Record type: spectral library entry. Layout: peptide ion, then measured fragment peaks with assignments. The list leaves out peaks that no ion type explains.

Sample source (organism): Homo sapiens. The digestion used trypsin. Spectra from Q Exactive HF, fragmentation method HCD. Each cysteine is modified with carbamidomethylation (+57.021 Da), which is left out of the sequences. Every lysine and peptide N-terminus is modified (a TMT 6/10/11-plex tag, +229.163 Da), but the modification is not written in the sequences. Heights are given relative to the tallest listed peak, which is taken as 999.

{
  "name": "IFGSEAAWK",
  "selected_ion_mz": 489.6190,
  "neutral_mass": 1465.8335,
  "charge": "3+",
  "masses": [115.087,120.081,143.082,159.092,199.071,217.082,230.129,230.170,258.124,273.168,281.681,315.259,343.254,359.248,376.276,408.236,462.328,545.329,547.344,562.355,606.381,616.366,633.393,634.375,704.430,735.424,745.409,763.419,806.462,834.456,905.495],
  "heights": [35,172,18,516,82,18,51,710,18,187,16,191,321,28,999,11,30,17,259,487,125,271,141,300,34,252,67,595,38,162,27],
  "assignment": ["int AA-CO","immonium F","int AA","immonium W","int SE-H2O","int SE","int AW-CO","intact tag","int AW","y2-NH3++","y2++","a1","b1","y1-NH3","y1","y5-H2O++","a2","y2-NH3","b3","y2","a4","b4-H2O","y3","b4","y4","a5","b5-H2O","b5","a6","b6","b7"]
}
Certainty: 99%